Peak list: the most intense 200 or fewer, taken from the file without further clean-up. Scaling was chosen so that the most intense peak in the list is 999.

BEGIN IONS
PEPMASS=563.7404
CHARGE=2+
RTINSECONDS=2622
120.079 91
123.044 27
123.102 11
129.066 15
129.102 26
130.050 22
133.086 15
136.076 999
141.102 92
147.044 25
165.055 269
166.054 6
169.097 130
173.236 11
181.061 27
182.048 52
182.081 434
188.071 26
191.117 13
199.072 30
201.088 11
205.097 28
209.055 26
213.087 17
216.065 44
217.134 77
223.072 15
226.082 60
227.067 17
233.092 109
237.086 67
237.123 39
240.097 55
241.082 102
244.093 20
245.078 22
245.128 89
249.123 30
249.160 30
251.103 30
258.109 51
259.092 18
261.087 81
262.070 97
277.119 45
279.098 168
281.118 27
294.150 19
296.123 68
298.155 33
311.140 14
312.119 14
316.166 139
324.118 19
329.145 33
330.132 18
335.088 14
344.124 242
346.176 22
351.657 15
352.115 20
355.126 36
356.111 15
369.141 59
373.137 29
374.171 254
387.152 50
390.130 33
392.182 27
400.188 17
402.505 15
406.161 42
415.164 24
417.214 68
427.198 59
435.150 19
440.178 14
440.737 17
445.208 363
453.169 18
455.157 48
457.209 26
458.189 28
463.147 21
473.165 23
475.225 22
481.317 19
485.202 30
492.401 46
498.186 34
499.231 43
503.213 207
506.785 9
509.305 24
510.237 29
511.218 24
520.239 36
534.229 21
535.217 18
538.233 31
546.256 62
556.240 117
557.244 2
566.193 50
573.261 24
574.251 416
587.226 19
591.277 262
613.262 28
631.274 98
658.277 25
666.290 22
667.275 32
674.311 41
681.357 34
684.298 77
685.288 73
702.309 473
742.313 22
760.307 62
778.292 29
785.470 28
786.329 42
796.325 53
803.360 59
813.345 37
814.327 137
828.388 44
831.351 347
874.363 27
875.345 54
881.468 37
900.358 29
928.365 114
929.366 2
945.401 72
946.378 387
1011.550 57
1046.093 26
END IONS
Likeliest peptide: APFEEQENY - very strong
Molecular formula: C50H67N11O19
Mass error: +4.2 ppm
Intensity explained: 61%
Cleavages seen: 7 of 8
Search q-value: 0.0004
Taxon: Homo sapiens
Measured neutral mass: 1125.466 Da
Ions assigned:
120.079 Imm-F
136.076 Imm-Y
141.102 a2+
169.097 b2+
182.081 y1+
217.134 internal-PF-CO
226.082 internal-EN-H2O
240.097 internal-EQ-H2O
241.082 internal-EE-H2O
244.093 internal-EN
245.128 internal-PF
249.123 internal-FE-CO
258.109 internal-EQ
259.092 internal-EE
277.119 internal-FE
279.098 y2-NH3+
296.123 y2+
298.155 b3-H2O+
316.166 b3+
369.141 internal-EEQ-H2O
374.171 internal-PFE
387.152 internal-EEQ
406.161 internal-FEE
417.214 a4+
427.198 b4-H2O+
445.208 b4+
503.213 internal-PFEE
535.217 y4-H2O+
546.256 a5+
556.240 b5-H2O+
557.244 b5-H2O+ isotope
574.251 b5+
631.274 internal-PFEEQ
674.311 a6+
684.298 b6-H2O+
685.288 b6-NH3+
702.309 b6+
803.360 a7+
813.345 b7-H2O+
814.327 b7-NH3+
831.351 b7+
928.365 b8-NH3+
929.366 b8-NH3+ isotope
945.401 b8+

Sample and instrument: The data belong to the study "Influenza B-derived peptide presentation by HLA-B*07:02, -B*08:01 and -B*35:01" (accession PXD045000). The sample analysed here came from Homo sapiens. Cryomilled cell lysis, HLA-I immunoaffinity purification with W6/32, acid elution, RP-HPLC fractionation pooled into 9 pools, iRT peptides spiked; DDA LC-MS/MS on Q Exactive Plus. Recorded for this sample: strain: C1R.B*35:01; material: B-lymphoblastoid cells; genotype: transfected with HLA-B*35:01; treatment: uninfected; extract: HLA class I peptides immunopurified with W6/32 antibody; fraction: pool 2. Digestion protocol: none (no protease).